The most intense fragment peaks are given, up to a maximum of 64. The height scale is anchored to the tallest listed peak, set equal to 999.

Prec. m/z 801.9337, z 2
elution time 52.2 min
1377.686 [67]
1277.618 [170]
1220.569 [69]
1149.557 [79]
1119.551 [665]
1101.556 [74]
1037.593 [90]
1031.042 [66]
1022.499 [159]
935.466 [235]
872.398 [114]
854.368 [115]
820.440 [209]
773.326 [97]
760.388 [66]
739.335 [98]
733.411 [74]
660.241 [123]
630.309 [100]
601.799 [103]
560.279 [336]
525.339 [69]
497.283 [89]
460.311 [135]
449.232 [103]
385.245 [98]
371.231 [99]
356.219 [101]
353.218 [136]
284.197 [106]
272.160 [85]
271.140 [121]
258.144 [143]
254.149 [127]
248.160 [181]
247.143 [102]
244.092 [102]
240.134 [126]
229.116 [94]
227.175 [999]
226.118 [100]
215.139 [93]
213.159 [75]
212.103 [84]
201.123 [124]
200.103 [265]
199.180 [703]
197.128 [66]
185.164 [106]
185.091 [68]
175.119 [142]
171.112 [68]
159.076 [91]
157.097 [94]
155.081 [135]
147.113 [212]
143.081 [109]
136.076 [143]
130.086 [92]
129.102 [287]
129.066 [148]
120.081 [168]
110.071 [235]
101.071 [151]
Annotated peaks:
| m/z | ion |
|---|---|
| 129.102 | y1-H2O |
| 130.086 | y1-NH3 |
| 147.113 | y1 |
| 157.097 | internal VG |
| 159.076 | internal GT |
| 185.091 | internal PS |
| 185.164 | internal LV-CO |
| 199.180 | a2 |
| 201.123 | internal VT |
| 213.159 | internal LV |
| 227.175 | b2 |
| 229.116 | internal DL |
| 240.134 | internal VGT-H2O |
| 248.160 | y2 |
| 258.144 | internal VGT |
| 371.231 | internal LVGT |
| 460.311 | y4 |
| 560.279 | y11^2+ |
| 601.799 | y12-H2O^2+ |
| 630.309 | y13-H2O^2+ |
| 733.411 | y7 |
| 820.440 | y8 |
| 935.466 | y9 |
| 1022.499 | y10 |
| 1119.551 | y11 |
| 1277.618 | y13 |
Call: ILVGTPSN(deam)SSADLVTK
Confidence: near certain, 99%
Next best: none
Calculated monoisotopic mass: 1601.8512 Da; Precursor mass error: +1.0 ppm; Order taken from the database: G4-T5, S10-D12, L13-V14

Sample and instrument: The sample material stems from Drosophila melanogaster. Proteins were cut into peptides with trypsin. The spectra come from Q Exactive, and fragmentation was by HCD.